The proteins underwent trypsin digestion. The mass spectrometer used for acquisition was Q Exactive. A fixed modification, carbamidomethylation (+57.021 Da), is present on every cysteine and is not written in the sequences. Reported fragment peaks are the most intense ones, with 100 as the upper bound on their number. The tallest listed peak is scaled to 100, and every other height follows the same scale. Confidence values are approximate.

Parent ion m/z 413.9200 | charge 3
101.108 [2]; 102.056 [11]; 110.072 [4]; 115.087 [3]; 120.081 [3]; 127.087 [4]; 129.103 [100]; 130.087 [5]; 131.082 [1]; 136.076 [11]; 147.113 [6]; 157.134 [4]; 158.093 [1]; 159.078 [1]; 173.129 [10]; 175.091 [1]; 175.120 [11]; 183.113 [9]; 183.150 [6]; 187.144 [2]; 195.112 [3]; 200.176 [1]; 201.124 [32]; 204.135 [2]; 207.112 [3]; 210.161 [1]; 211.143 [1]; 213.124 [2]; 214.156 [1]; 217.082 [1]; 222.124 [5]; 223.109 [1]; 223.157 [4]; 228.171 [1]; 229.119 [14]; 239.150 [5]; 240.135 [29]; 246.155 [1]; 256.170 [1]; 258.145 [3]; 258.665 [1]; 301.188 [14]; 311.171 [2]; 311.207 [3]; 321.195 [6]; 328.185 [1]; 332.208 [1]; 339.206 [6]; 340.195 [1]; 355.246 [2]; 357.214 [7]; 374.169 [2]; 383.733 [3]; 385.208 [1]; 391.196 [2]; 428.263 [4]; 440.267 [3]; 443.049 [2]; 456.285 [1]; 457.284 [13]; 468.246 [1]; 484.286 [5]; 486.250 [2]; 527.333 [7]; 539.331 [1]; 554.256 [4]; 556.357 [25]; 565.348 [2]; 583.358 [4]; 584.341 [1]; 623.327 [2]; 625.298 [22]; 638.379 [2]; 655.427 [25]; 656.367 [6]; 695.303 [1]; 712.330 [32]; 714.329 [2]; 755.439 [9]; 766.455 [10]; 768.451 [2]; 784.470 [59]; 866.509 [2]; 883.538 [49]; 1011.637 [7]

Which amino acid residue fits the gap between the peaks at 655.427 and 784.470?
Observed 129.043, residue mass 129.043, matched to glutamate (E).

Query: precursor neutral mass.
With 1.00728 as the proton mass, (m/z − 1.00728) × 3 = 1238.738 Da.

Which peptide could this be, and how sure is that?
VEKVEVVRPGK (99%)

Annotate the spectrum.
101.108 → imm(K)
102.056 → imm(E)
129.103 → y1-H2O+
130.087 → y1-NH3+
147.113 → y1+
200.176 → int KV-CO
201.124 → a2+
204.135 → y2+
228.171 → int KV
229.119 → b2+
240.135 → int EK-H2O
258.145 → int EK
301.188 → y3+
328.185 → int VEV
339.206 → b3-H2O+
355.246 → int VVR
357.214 → b3+
383.733 → y7-H2O++
440.267 → y4-NH3+
456.285 → b4+
457.284 → y4+
484.286 → int EVVR
539.331 → y5-NH3+
556.357 → y5+
655.427 → y6+
766.455 → y7-H2O+
784.470 → y7+
866.509 → y8-NH3+
883.538 → y8+
1011.637 → y9+

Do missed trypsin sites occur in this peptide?
The sequence shows 1: after K3.

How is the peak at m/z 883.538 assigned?
Assignment for m/z 883.538: y8+, i.e. the last 8 residues (VEVVRPGK), charge 1+.

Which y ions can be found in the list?
y1, y2, y3, y4, y5, y6, y7, y8 and y9.

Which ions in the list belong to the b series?
b2, b3 and b4.